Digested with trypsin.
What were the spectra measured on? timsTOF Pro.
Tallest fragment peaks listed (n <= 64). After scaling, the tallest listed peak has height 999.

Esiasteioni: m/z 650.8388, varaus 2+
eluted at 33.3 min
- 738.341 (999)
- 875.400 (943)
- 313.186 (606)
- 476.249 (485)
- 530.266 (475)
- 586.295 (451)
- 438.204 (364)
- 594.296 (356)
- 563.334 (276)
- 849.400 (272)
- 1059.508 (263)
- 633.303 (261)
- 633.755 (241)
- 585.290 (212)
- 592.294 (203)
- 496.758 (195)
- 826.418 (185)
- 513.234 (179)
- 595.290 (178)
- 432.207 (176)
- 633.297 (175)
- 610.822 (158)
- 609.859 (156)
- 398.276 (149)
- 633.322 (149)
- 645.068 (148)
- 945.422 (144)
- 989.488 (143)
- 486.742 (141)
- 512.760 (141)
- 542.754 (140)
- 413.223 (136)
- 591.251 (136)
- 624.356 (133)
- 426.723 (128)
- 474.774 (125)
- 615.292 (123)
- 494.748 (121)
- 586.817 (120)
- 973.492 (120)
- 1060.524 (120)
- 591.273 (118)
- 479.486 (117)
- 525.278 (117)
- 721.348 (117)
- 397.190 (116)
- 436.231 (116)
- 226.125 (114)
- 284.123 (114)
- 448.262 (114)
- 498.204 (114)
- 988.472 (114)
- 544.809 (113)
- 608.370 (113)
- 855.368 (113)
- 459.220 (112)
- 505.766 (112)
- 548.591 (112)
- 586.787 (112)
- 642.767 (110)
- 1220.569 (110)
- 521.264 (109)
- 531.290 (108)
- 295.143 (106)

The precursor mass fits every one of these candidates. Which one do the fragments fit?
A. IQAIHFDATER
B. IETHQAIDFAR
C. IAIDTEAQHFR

The answer is A. Count of matched b and y ions: 13 for A, 1 for B and 1 for C.

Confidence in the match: 99%
Marked peaks: b3 (313.186) | b7^2 (413.223) | y7^2 (438.204) | y4-NH3 (459.220) | y4 (476.249) | y8^2 (494.748) | y9-H2O^2 (521.264) | y9^2 (530.266) | b5 (563.334) | y10-H2O^2 (585.290) | y5 (591.273) | y10^2 (594.296) | y6 (738.341) | y7 (875.400) | y8 (988.472) | y9 (1059.508)